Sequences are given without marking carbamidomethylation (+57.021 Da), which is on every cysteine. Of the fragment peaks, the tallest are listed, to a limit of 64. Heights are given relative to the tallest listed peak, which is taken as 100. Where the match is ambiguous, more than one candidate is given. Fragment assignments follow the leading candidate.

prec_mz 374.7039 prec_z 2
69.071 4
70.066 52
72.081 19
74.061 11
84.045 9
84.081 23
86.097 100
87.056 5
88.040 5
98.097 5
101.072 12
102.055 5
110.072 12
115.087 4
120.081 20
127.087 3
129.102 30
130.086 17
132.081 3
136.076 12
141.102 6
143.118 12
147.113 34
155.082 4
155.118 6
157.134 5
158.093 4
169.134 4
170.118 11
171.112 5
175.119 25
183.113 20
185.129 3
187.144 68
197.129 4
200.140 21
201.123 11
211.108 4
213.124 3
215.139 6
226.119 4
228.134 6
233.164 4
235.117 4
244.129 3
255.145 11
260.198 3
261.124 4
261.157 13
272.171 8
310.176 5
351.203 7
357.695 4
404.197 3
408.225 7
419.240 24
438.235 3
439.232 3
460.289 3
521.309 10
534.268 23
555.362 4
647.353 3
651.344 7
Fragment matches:
70.066  imm. P
72.081  imm. V
84.081  imm. K-NH3
127.087  a(2)
129.102  y(1)-H2O
130.086  y(1)-NH3
136.076  imm. Y
147.113  y(1)
155.082  b(2)
211.108  y(4)-NH3++
228.134  internal VGA
310.176  y(2)
438.235  y(4)
439.232  b(6)
651.344  y(7)
Best hit: PGGVGAYK
Estimated probability: 0.70
Other candidates: something else, 0.30
Neutral mass: 747.393 Da

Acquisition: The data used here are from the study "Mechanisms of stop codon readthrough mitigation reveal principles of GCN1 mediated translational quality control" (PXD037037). Organisms in this study: Caenorhabditis elegans and Homo sapiens. Proteins were subjected to digestion with trypsin. Precursors were fragmented using HCD; instrument: Q Exactive HF.